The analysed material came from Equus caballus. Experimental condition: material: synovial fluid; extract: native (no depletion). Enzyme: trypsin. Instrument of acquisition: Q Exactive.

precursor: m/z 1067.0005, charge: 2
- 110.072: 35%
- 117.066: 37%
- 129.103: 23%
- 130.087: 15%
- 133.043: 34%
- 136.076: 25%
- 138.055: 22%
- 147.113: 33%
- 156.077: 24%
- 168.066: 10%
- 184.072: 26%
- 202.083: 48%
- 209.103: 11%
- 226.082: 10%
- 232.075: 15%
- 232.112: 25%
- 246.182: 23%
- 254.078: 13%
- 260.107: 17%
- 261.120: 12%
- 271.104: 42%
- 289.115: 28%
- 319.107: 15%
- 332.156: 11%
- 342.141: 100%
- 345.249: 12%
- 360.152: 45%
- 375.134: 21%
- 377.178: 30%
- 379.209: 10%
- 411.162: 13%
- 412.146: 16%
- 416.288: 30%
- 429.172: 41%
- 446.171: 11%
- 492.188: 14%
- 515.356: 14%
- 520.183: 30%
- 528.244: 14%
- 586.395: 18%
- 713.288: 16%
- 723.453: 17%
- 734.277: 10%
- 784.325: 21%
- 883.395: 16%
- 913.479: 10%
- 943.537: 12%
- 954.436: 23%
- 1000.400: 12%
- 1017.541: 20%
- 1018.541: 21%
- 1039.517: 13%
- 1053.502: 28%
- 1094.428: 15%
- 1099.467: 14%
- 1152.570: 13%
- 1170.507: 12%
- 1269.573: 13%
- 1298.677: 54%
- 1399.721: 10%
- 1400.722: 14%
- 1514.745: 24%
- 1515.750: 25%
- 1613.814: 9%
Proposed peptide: (+57.02)-SGSAC(+57.02)VDTPEEGYHAVAVVK
Chance of being right: 0.75
Annotation: 147.113 -> y1; 246.182 -> y2; 345.249 -> y3; 416.288 -> y4; 515.356 -> y5; 586.395 -> y6; 723.453 -> y7; 943.537 -> y9; 1298.677 -> y12; 1399.721 -> y13; 1514.745 -> y14; 1613.814 -> y15; 202.083 -> b2; 289.115 -> b3; 360.152 -> b4; 520.183 -> b5; 734.277 -> b7; 129.103 -> y1-H2O; 130.087 -> y1-NH3; 184.072 -> b2-H2O; 271.104 -> b3-H2O; 342.141 -> b4-H2O; 117.066 -> a1; 261.120 -> a3; 332.156 -> a4; 492.188 -> a5; 209.103 -> int. HA; 232.075 -> int. AC(+57.02); 232.112 -> int. C(+57.02)V-CO; 260.107 -> int. C(+57.02)V; 319.107 -> int. SAC(+57.02); 375.134 -> int. C(+57.02)VD; 379.209 -> int. HAVA; 446.171 -> int. AC(+57.02)VD; 713.288 -> int. PEEGYH; 110.072 -> imm(H); 133.043 -> imm(C(cam)); 136.076 -> imm(Y); 1400.722 -> y13 isotope; 1515.750 -> y14 isotope